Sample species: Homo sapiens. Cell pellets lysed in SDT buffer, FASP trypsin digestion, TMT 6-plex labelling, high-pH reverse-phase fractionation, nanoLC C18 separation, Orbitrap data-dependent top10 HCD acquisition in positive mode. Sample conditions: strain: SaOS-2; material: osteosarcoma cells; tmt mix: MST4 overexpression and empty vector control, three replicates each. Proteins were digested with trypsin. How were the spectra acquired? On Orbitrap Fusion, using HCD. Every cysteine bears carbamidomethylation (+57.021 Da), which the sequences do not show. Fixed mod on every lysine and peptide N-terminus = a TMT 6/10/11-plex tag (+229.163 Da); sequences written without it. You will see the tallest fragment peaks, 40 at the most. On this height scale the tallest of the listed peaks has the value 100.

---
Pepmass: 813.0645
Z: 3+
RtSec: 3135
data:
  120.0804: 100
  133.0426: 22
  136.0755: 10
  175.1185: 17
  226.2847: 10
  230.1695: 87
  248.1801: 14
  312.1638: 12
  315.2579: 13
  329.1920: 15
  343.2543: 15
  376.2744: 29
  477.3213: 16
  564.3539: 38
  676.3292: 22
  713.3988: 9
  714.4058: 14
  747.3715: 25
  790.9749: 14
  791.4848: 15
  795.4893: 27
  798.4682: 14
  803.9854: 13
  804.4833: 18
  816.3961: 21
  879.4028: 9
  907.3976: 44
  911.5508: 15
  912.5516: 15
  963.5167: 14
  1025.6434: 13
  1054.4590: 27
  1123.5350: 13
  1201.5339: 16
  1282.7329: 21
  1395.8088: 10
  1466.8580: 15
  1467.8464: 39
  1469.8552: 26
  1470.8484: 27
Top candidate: SETEACFFICGDNLSTK, probability 99%
Molecular formula: C99[13C]8H167N23[15N]2O35S2
Theoretical neutral mass: 2436.1707 Da
Error: +0.4 ppm
Intensity explained: 52%
Cleavages seen: 10 of 16
Organism: Homo sapiens
Precursor neutral mass: 2436.172 Da
Residues whose order the peaks leave open: S1-E4, I9-C10, G11-D12, N13-L14
Interpreted peaks:
mz,ion
120.08,immonium F
230.17,whole tag
907.40,b6
564.35,y3
376.27,y1
1054.46,b7
747.37,b5
676.33,b4
133.04,immonium C(cam)
1201.53,b8
477.32,y2
791.48,y5
963.52,y7
879.40,a6